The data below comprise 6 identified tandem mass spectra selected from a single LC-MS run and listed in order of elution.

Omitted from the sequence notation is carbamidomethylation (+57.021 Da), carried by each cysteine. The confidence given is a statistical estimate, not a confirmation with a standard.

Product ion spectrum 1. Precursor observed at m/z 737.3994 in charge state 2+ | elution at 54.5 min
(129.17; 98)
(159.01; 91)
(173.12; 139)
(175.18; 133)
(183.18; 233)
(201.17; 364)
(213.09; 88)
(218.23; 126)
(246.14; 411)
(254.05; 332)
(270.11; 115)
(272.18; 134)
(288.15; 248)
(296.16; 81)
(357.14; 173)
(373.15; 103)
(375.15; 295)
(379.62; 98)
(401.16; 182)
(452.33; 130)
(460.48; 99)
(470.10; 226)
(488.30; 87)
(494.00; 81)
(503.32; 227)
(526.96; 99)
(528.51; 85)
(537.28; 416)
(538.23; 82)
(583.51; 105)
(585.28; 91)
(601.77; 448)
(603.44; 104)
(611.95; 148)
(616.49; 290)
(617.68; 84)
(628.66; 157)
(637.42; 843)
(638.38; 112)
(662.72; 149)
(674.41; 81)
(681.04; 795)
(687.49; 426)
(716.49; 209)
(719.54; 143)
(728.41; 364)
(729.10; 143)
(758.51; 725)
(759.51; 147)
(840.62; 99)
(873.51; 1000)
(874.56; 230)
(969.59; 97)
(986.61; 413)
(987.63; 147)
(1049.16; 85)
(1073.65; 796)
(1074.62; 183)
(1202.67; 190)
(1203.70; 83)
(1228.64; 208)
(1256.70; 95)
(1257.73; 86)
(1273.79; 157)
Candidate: LSAESLDAALKEAR
Match confidence: 0.99
Modifications: none
Molecular formula: C62H108N18O23
Theoretical neutral mass: 1472.7835 Da
Precursor error: +0.5 ppm
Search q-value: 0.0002
Assigned peaks:
(129.17; 98) <n/a>
(159.01; 91) <n/a>
(173.12; 139) <a2>
(175.18; 133) <y1>
(183.18; 233) <b2-H2O>
(201.17; 364) <b2>
(213.09; 88) <n/a>
(218.23; 126) <n/a>
(246.14; 411) <y2>
(254.05; 332) <n/a>
(270.11; 115) <n/a>
(272.18; 134) <b3>
(288.15; 248) <n/a>
(296.16; 81) <n/a>
(357.14; 173) <n/a>
(373.15; 103) <n/a>
(375.15; 295) <y3>
(379.62; 98) <n/a>
(401.16; 182) <b4>
(452.33; 130) <n/a>
(460.48; 99) <n/a>
(470.10; 226) <n/a>
(488.30; 87) <b5>
(494.00; 81) <y9^2+>
(503.32; 227) <y4>
(526.96; 99) <n/a>
(528.51; 85) <n/a>
(537.28; 416) <y10^2+>
(538.23; 82) <n/a>
(583.51; 105) <n/a>
(585.28; 91) <n/a>
(601.77; 448) <y11^2+>
(603.44; 104) <n/a>
(611.95; 148) <n/a>
(616.49; 290) <y5>
(617.68; 84) <y5 isotope>
(628.66; 157) <n/a>
(637.42; 843) <y12^2+>
(638.38; 112) <n/a>
(662.72; 149) <n/a>
(674.41; 81) <n/a>
(681.04; 795) <y13^2+>
(687.49; 426) <y6>
(716.49; 209) <b7>
(719.54; 143) <n/a>
(728.41; 364) <parent-H2O^2+>
(729.10; 143) <n/a>
(758.51; 725) <y7>
(759.51; 147) <y7 isotope>
(840.62; 99) <n/a>
(873.51; 1000) <y8>
(874.56; 230) <y8 isotope>
(969.59; 97) <y9-NH3>
(986.61; 413) <y9>
(987.63; 147) <y9 isotope>
(1049.16; 85) <n/a>
(1073.65; 796) <y10>
(1074.62; 183) <y10 isotope>
(1202.67; 190) <y11>
(1203.70; 83) <y11 isotope>
(1228.64; 208) <b12>
(1256.70; 95) <y12-NH3>
(1257.73; 86) <y12-NH3 isotope>
(1273.79; 157) <y12>

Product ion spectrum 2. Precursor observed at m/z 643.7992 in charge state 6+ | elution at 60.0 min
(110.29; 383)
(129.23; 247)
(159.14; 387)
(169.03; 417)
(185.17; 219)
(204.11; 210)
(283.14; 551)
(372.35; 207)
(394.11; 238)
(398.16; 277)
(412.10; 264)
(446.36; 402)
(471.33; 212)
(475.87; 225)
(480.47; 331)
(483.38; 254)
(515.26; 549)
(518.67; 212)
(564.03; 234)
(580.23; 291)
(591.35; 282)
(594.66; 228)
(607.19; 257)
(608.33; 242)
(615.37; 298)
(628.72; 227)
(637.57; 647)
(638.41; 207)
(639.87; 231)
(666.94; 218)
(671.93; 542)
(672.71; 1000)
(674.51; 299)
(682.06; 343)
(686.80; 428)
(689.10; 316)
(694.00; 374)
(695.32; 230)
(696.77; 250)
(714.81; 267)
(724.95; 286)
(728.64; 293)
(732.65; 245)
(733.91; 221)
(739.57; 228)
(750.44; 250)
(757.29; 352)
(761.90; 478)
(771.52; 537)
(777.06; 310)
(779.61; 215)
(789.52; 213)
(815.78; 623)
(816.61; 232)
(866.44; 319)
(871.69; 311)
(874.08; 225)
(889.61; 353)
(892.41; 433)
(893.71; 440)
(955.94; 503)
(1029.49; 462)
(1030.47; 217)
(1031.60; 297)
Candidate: EGNEAVYRPTCHYAYHPANDAVLSLHEMWGNAGK
Match confidence: 0.90
Modifications: only the fixed ones
Molecular formula: C169H245N49O52S2
Theoretical neutral mass: 3856.7475 Da
Precursor error: +1.1 ppm
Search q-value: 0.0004
Assigned peaks:
(110.29; 383) <imm H>
(129.23; 247) <n/a>
(159.14; 387) <imm W>
(169.03; 417) <n/a>
(185.17; 219) <n/a>
(204.11; 210) <y2>
(283.14; 551) <b3-H2O>
(372.35; 207) <n/a>
(394.11; 238) <n/a>
(398.16; 277) <n/a>
(412.10; 264) <b4-H2O>
(446.36; 402) <y5>
(471.33; 212) <n/a>
(475.87; 225) <n/a>
(480.47; 331) <n/a>
(483.38; 254) <n/a>
(515.26; 549) <y9^2+>
(518.67; 212) <n/a>
(564.03; 234) <n/a>
(580.23; 291) <n/a>
(591.35; 282) <n/a>
(594.66; 228) <n/a>
(607.19; 257) <n/a>
(608.33; 242) <n/a>
(615.37; 298) <y11^2+ or y6-NH3>
(628.72; 227) <n/a>
(637.57; 647) <y18^3+>
(638.41; 207) <n/a>
(639.87; 231) <n/a>
(666.94; 218) <n/a>
(671.93; 542) <y12^2+>
(672.71; 1000) <n/a>
(674.51; 299) <n/a>
(682.06; 343) <n/a>
(686.80; 428) <n/a>
(689.10; 316) <n/a>
(694.00; 374) <n/a>
(695.32; 230) <n/a>
(696.77; 250) <n/a>
(714.81; 267) <n/a>
(724.95; 286) <n/a>
(728.64; 293) <n/a>
(732.65; 245) <n/a>
(733.91; 221) <n/a>
(739.57; 228) <n/a>
(750.44; 250) <n/a>
(757.29; 352) <n/a>
(761.90; 478) <n/a>
(771.52; 537) <n/a>
(777.06; 310) <n/a>
(779.61; 215) <n/a>
(789.52; 213) <b13^2+>
(815.78; 623) <y22^3+>
(816.61; 232) <n/a>
(866.44; 319) <n/a>
(871.69; 311) <y16^2+>
(874.08; 225) <n/a>
(889.61; 353) <n/a>
(892.41; 433) <y8>
(893.71; 440) <n/a>
(955.94; 503) <y18^2+>
(1029.49; 462) <y9>
(1030.47; 217) <y9 isotope>
(1031.60; 297) <n/a>

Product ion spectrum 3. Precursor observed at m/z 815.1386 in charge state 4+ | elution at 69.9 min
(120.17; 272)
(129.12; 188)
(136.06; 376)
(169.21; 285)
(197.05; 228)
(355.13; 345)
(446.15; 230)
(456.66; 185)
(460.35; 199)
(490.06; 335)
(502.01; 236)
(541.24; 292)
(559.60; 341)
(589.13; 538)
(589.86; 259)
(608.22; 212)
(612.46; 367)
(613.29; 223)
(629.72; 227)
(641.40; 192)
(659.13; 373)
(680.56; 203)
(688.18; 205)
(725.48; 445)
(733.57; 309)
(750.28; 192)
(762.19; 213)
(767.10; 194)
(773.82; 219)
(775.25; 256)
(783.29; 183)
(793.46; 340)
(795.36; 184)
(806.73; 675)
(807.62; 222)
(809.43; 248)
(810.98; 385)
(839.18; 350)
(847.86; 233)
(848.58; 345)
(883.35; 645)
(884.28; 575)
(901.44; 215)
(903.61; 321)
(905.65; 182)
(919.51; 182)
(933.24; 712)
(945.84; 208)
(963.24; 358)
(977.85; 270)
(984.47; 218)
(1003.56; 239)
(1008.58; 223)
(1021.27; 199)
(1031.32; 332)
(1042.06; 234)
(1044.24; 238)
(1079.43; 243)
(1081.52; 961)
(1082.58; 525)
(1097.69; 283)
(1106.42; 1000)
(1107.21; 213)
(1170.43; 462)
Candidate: ESHAAYFLQEQDMTRYDAVNYISHGIAK
Match confidence: 0.90
Modifications: none
Molecular formula: C144H213N39O46S
Theoretical neutral mass: 3256.5248 Da
Precursor error: +0.2 ppm
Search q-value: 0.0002
Assigned peaks:
(120.17; 272) <imm F>
(129.12; 188) <y1-H2O>
(136.06; 376) <imm Y>
(169.21; 285) <n/a>
(197.05; 228) <n/a>
(355.13; 345) <n/a>
(446.15; 230) <n/a>
(456.66; 185) <n/a>
(460.35; 199) <b8^2+>
(490.06; 335) <n/a>
(502.01; 236) <y9^2+>
(541.24; 292) <n/a>
(559.60; 341) <n/a>
(589.13; 538) <b10^2+>
(589.86; 259) <n/a>
(608.22; 212) <n/a>
(612.46; 367) <y6>
(613.29; 223) <n/a>
(629.72; 227) <n/a>
(641.40; 192) <b6-H2O>
(659.13; 373) <n/a>
(680.56; 203) <n/a>
(688.18; 205) <n/a>
(725.48; 445) <y7>
(733.57; 309) <n/a>
(750.28; 192) <n/a>
(762.19; 213) <n/a>
(767.10; 194) <n/a>
(773.82; 219) <n/a>
(775.25; 256) <n/a>
(783.29; 183) <n/a>
(793.46; 340) <n/a>
(795.36; 184) <n/a>
(806.73; 675) <n/a>
(807.62; 222) <n/a>
(809.43; 248) <n/a>
(810.98; 385) <parent-H2O^4+>
(839.18; 350) <n/a>
(847.86; 233) <n/a>
(848.58; 345) <n/a>
(883.35; 645) <n/a>
(884.28; 575) <n/a>
(901.44; 215) <b8-H2O>
(903.61; 321) <n/a>
(905.65; 182) <n/a>
(919.51; 182) <b8>
(933.24; 712) <n/a>
(945.84; 208) <n/a>
(963.24; 358) <n/a>
(977.85; 270) <y17^2+>
(984.47; 218) <n/a>
(1003.56; 239) <n/a>
(1008.58; 223) <n/a>
(1021.27; 199) <n/a>
(1031.32; 332) <n/a>
(1042.06; 234) <n/a>
(1044.24; 238) <n/a>
(1079.43; 243) <b18^2+>
(1081.52; 961) <n/a>
(1082.58; 525) <n/a>
(1097.69; 283) <n/a>
(1106.42; 1000) <y19^2+>
(1107.21; 213) <n/a>
(1170.43; 462) <y20^2+>

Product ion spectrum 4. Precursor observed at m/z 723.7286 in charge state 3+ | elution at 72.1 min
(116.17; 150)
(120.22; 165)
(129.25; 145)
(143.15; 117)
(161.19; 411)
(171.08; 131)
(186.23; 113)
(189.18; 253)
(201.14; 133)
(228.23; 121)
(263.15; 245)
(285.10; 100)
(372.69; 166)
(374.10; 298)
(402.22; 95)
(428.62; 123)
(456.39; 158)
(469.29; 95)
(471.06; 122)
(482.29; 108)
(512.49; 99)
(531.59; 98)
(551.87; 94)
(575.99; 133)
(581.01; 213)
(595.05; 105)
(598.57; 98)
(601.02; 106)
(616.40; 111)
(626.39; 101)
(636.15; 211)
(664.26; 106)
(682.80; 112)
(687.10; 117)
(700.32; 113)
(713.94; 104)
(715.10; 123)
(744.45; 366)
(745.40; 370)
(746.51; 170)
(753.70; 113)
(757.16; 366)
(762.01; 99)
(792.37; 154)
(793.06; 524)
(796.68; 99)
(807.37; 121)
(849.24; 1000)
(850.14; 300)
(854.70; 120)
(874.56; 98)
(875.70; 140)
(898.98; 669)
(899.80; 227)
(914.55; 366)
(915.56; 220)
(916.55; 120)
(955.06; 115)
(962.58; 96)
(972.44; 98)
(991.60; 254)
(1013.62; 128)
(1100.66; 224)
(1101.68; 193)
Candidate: STGQVLALAEVSVGLPCRPSK
Match confidence: 0.99
Modifications: only the fixed ones
Molecular formula: C93H161N27O30S
Theoretical neutral mass: 2168.1623 Da
Precursor error: +0.8 ppm
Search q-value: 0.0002
Assigned peaks:
(116.17; 150) <n/a>
(120.22; 165) <n/a>
(129.25; 145) <n/a>
(143.15; 117) <n/a>
(161.19; 411) <a2>
(171.08; 131) <n/a>
(186.23; 113) <n/a>
(189.18; 253) <b2>
(201.14; 133) <n/a>
(228.23; 121) <n/a>
(263.15; 245) <n/a>
(285.10; 100) <n/a>
(372.69; 166) <n/a>
(374.10; 298) <n/a>
(402.22; 95) <n/a>
(428.62; 123) <n/a>
(456.39; 158) <n/a>
(469.29; 95) <n/a>
(471.06; 122) <n/a>
(482.29; 108) <n/a>
(512.49; 99) <n/a>
(531.59; 98) <n/a>
(551.87; 94) <n/a>
(575.99; 133) <n/a>
(581.01; 213) <n/a>
(595.05; 105) <n/a>
(598.57; 98) <n/a>
(601.02; 106) <n/a>
(616.40; 111) <n/a>
(626.39; 101) <n/a>
(636.15; 211) <n/a>
(664.26; 106) <n/a>
(682.80; 112) <n/a>
(687.10; 117) <n/a>
(700.32; 113) <n/a>
(713.94; 104) <n/a>
(715.10; 123) <n/a>
(744.45; 366) <y6>
(745.40; 370) <n/a>
(746.51; 170) <n/a>
(753.70; 113) <n/a>
(757.16; 366) <y14^2+>
(762.01; 99) <b16^2+>
(792.37; 154) <n/a>
(793.06; 524) <n/a>
(796.68; 99) <n/a>
(807.37; 121) <n/a>
(849.24; 1000) <y16^2+>
(850.14; 300) <n/a>
(854.70; 120) <n/a>
(874.56; 98) <n/a>
(875.70; 140) <n/a>
(898.98; 669) <y17^2+>
(899.80; 227) <n/a>
(914.55; 366) <y8>
(915.56; 220) <y8 isotope>
(916.55; 120) <n/a>
(955.06; 115) <n/a>
(962.58; 96) <y18^2+>
(972.44; 98) <n/a>
(991.60; 254) <n/a>
(1013.62; 128) <y9>
(1100.66; 224) <y10>
(1101.68; 193) <y10 isotope>

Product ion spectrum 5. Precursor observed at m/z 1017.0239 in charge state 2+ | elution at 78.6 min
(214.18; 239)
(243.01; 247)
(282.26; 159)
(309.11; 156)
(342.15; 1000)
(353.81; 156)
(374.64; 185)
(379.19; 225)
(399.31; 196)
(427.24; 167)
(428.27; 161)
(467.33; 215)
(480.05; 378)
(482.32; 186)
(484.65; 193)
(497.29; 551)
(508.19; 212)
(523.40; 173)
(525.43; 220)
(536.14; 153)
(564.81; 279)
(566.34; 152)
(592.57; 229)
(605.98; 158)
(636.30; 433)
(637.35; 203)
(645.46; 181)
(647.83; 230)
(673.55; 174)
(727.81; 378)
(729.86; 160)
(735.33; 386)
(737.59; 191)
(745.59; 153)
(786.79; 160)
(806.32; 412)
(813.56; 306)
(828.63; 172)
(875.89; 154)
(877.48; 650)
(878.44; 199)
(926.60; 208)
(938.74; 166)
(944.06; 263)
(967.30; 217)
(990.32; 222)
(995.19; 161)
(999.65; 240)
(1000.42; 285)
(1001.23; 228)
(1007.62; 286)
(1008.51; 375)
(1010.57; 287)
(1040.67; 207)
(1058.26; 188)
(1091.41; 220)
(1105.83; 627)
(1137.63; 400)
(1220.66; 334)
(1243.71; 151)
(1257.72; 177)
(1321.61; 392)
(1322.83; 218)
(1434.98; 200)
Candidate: VNQIGSLTETLAAVDM[+15.9949]AQR
Match confidence: 0.99
Modifications: oxidation on M16
Molecular formula: C84H145N25O31S
Theoretical neutral mass: 2032.0259 Da
Precursor error: +3.6 ppm
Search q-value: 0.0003
Assigned peaks:
(214.18; 239) <b2>
(243.01; 247) <n/a>
(282.26; 159) <n/a>
(309.11; 156) <n/a>
(342.15; 1000) <b3>
(353.81; 156) <n/a>
(374.64; 185) <n/a>
(379.19; 225) <n/a>
(399.31; 196) <n/a>
(427.24; 167) <a4>
(428.27; 161) <n/a>
(467.33; 215) <n/a>
(480.05; 378) <n/a>
(482.32; 186) <n/a>
(484.65; 193) <n/a>
(497.29; 551) <n/a>
(508.19; 212) <n/a>
(523.40; 173) <n/a>
(525.43; 220) <n/a>
(536.14; 153) <n/a>
(564.81; 279) <n/a>
(566.34; 152) <n/a>
(592.57; 229) <n/a>
(605.98; 158) <n/a>
(636.30; 433) <y5>
(637.35; 203) <y5 isotope>
(645.46; 181) <n/a>
(647.83; 230) <n/a>
(673.55; 174) <n/a>
(727.81; 378) <n/a>
(729.86; 160) <n/a>
(735.33; 386) <y6>
(737.59; 191) <n/a>
(745.59; 153) <n/a>
(786.79; 160) <n/a>
(806.32; 412) <y7>
(813.56; 306) <b8>
(828.63; 172) <n/a>
(875.89; 154) <n/a>
(877.48; 650) <y8>
(878.44; 199) <y8 isotope>
(926.60; 208) <n/a>
(938.74; 166) <n/a>
(944.06; 263) <n/a>
(967.30; 217) <n/a>
(990.32; 222) <n/a>
(995.19; 161) <n/a>
(999.65; 240) <n/a>
(1000.42; 285) <n/a>
(1001.23; 228) <n/a>
(1007.62; 286) <n/a>
(1008.51; 375) <parent-H2O^2+>
(1010.57; 287) <n/a>
(1040.67; 207) <n/a>
(1058.26; 188) <n/a>
(1091.41; 220) <n/a>
(1105.83; 627) <n/a>
(1137.63; 400) <n/a>
(1220.66; 334) <y11>
(1243.71; 151) <n/a>
(1257.72; 177) <n/a>
(1321.61; 392) <y12>
(1322.83; 218) <n/a>
(1434.98; 200) <n/a>

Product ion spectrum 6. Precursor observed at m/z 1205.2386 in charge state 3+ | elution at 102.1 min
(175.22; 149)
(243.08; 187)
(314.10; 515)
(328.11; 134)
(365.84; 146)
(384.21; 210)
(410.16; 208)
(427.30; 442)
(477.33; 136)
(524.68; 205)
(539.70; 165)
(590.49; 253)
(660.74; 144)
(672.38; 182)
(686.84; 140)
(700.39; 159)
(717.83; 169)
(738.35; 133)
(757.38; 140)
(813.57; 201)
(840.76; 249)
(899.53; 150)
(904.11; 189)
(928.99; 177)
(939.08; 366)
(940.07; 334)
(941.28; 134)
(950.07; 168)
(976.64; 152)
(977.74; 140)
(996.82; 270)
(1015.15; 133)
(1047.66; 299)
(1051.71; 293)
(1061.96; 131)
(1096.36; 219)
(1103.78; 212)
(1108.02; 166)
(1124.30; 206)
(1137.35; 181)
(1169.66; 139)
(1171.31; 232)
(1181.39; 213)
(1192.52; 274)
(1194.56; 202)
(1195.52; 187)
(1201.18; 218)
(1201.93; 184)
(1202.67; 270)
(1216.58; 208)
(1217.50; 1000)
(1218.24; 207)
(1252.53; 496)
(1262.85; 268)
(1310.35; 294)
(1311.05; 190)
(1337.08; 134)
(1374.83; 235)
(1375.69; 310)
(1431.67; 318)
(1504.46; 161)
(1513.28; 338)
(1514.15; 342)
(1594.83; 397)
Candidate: ANQLYYNEDAPELTDAEYDALRQELEAIEAR
Match confidence: 0.90
Modifications: none
Molecular formula: C156H237N41O58
Theoretical neutral mass: 3612.6856 Da
Precursor error: +2.3 ppm
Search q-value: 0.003
Assigned peaks:
(175.22; 149) <y1>
(243.08; 187) <n/a>
(314.10; 515) <b3>
(328.11; 134) <n/a>
(365.84; 146) <n/a>
(384.21; 210) <n/a>
(410.16; 208) <n/a>
(427.30; 442) <b4>
(477.33; 136) <n/a>
(524.68; 205) <n/a>
(539.70; 165) <n/a>
(590.49; 253) <b5>
(660.74; 144) <n/a>
(672.38; 182) <n/a>
(686.84; 140) <n/a>
(700.39; 159) <n/a>
(717.83; 169) <n/a>
(738.35; 133) <n/a>
(757.38; 140) <n/a>
(813.57; 201) <n/a>
(840.76; 249) <n/a>
(899.53; 150) <n/a>
(904.11; 189) <n/a>
(928.99; 177) <n/a>
(939.08; 366) <y16^2+>
(940.07; 334) <n/a>
(941.28; 134) <n/a>
(950.07; 168) <n/a>
(976.64; 152) <n/a>
(977.74; 140) <n/a>
(996.82; 270) <y17^2+>
(1015.15; 133) <n/a>
(1047.66; 299) <n/a>
(1051.71; 293) <n/a>
(1061.96; 131) <n/a>
(1096.36; 219) <n/a>
(1103.78; 212) <y19^2+>
(1108.02; 166) <n/a>
(1124.30; 206) <n/a>
(1137.35; 181) <n/a>
(1169.66; 139) <n/a>
(1171.31; 232) <n/a>
(1181.39; 213) <n/a>
(1192.52; 274) <n/a>
(1194.56; 202) <n/a>
(1195.52; 187) <n/a>
(1201.18; 218) <n/a>
(1201.93; 184) <n/a>
(1202.67; 270) <n/a>
(1216.58; 208) <y21^2+>
(1217.50; 1000) <n/a>
(1218.24; 207) <n/a>
(1252.53; 496) <y22^2+>
(1262.85; 268) <n/a>
(1310.35; 294) <n/a>
(1311.05; 190) <n/a>
(1337.08; 134) <n/a>
(1374.83; 235) <n/a>
(1375.69; 310) <n/a>
(1431.67; 318) <y25^2+>
(1504.46; 161) <n/a>
(1513.28; 338) <n/a>
(1514.15; 342) <y13>
(1594.83; 397) <n/a>

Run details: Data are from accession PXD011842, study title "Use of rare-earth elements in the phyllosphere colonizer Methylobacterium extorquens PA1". Organism: Methylorubrum extorquens PA1. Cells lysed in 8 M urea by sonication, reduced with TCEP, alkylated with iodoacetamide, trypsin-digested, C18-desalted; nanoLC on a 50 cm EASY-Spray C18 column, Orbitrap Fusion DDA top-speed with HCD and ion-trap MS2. The sample: strain: PA1; material: bacterial cells. Protease used: trypsin. Instrument: Orbitrap Fusion, HCD. Low-resolution MS/MS; allow 0.5 m/z on fragment masses.